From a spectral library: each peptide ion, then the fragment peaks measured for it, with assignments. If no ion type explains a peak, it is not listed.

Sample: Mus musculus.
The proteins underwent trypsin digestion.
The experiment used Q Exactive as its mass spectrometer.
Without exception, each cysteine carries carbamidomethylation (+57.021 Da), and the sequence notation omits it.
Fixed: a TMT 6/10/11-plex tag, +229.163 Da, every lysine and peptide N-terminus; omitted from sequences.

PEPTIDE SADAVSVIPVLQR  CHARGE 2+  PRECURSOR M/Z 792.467
Ion at 112.087, int. 8 [imm R-NH3];
Ion at 169.133, int. 10 [internal-PV-CO];
Ion at 175.119, int. 53 [y1];
Ion at 197.129, int. 7 [internal-PV];
Ion at 230.170, int. 91 [intact tag];
Ion at 286.152, int. 23 [y2-NH3];
Ion at 317.203, int. 30 [b1];
Ion at 388.241, int. 14 [b2];
Ion at 399.237, int. 11 [y3-NH3];
Ion at 416.260, int. 14 [y3];
Ion at 503.269, int. 100 [b3];
Ion at 574.307, int. 41 [b4];
Ion at 595.357, int. 20 [y5-NH3];
Ion at 612.382, int. 34 [y5];
Ion at 673.370, int. 31 [b5];
Ion at 725.466, int. 19 [y6];
Ion at 742.380, int. 9 [b6-H2O];
Ion at 760.404, int. 30 [b6];
Ion at 783.462, int. 20 [prec-H2O++];
Ion at 841.457, int. 18 [b7-H2O];
Ion at 859.478, int. 40 [b7];
Ion at 911.565, int. 29 [y8];
Ion at 972.560, int. 49 [b8];
Ion at 1010.638, int. 12 [y9];
Ion at 1081.672, int. 68 [y10]
Estimated probability: 99%

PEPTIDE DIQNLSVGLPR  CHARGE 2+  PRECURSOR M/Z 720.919
Ion at 175.120, int. 41 [y1];
Ion at 230.171, int. 100 [intact tag];
Ion at 255.146, int. 55 [y2-NH3];
Ion at 272.173, int. 39 [y2];
Ion at 345.198, int. 91 [b1];
Ion at 357.216, int. 13 [internal-LSVG];
Ion at 430.287, int. 18 [a2];
Ion at 458.282, int. 22 [b2];
Ion at 700.389, int. 30 [b4];
Ion at 711.912, int. 30 [prec-H2O++];
Ion at 712.418, int. 45 [prec-NH3++];
Ion at 813.474, int. 28 [b5];
Ion at 855.510, int. 18 [y8];
Ion at 900.500, int. 31 [b6];
Ion at 983.571, int. 19 [y9];
Ion at 1056.592, int. 37 [b8];
Ion at 1096.643, int. 36 [y10];
Ion at 1169.676, int. 36 [b9]
Estimated probability: 99%

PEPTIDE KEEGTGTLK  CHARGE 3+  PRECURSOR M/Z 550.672
Ion at 230.171, int. 100 [intact tag];
Ion at 294.218, int. 13 [b1++];
Ion at 358.741, int. 33 [b2++];
Ion at 376.277, int. 88 [y1];
Ion at 423.261, int. 55 [b3++];
Ion at 451.772, int. 15 [b4++];
Ion at 489.362, int. 30 [y2];
Ion at 502.298, int. 24 [b5++];
Ion at 530.808, int. 26 [b6++];
Ion at 544.673, int. 66 [prec-H2O+++];
Ion at 572.328, int. 9 [b7-H2O++];
Ion at 581.334, int. 28 [b7++];
Ion at 590.408, int. 10 [y3];
Ion at 637.876, int. 19 [b8++];
Ion at 647.437, int. 28 [y4];
Ion at 805.497, int. 24 [y6];
Ion at 934.541, int. 11 [y7]
Estimated probability: 99%